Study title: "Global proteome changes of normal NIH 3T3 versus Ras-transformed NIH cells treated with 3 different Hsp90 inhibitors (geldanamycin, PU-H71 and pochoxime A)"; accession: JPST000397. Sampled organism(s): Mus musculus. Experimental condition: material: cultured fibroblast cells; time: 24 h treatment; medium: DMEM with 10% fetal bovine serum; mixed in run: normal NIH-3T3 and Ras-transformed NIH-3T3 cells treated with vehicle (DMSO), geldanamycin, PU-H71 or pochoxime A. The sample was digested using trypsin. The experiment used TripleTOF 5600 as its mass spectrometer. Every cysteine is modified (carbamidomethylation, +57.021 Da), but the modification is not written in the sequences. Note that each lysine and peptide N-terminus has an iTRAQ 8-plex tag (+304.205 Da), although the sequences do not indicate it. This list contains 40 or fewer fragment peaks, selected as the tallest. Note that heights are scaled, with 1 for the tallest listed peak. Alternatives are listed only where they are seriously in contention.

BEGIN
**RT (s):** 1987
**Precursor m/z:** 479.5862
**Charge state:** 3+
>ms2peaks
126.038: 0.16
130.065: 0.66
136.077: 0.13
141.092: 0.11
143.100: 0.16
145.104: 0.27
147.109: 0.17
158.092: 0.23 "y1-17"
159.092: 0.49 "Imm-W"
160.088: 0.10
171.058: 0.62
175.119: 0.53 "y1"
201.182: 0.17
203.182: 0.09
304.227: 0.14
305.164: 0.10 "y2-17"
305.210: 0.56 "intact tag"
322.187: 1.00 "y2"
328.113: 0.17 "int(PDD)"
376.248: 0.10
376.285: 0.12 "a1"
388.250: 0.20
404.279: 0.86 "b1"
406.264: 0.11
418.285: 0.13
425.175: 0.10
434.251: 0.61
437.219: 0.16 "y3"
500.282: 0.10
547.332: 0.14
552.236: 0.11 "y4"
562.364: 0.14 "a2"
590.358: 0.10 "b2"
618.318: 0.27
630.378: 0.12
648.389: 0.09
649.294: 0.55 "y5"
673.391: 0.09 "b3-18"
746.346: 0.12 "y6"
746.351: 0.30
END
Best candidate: VWTPPDDFR, very high
Backbone bonds with an ion: 8 of 8; Protein's organism: Mus musculus; Precursor neutral mass: 1435.737 Da